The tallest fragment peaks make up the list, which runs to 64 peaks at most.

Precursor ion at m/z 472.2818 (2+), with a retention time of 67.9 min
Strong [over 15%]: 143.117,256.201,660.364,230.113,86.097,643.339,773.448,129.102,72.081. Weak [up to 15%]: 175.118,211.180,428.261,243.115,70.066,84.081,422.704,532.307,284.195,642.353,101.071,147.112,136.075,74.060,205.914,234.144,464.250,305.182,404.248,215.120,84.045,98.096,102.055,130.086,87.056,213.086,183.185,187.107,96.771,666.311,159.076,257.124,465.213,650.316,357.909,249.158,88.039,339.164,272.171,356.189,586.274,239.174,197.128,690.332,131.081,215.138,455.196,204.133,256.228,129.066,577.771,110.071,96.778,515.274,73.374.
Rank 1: (+57.02)-LIQQVASK
Conf.: 0.80
Ions assigned: 72.081 immonium V | 84.045 immonium Q-17 | 84.081 immonium K-17 | 86.097 immonium L/I | 101.071 immonium Q | 129.102 y1-18 | 130.086 y1-17 | 131.081 AS-28 internal | 143.117 a1 | 147.112 y1 | 159.076 AS internal | 234.144 y2 | 256.201 a2 | 257.124 QQ internal | 284.195 b2 | 305.182 y3 | 356.189 QQV internal | 404.248 y4 | 515.274 y5-17 | 532.307 y5 | 642.353 y6-18 | 643.339 y6-17 | 660.364 y6 | 773.448 y7

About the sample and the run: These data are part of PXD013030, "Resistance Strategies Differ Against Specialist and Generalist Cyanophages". The sample: organism: Synechococcus; treatment: cyanophage infection. Enzyme: trypsin. Acquired on Q Exactive with HCD.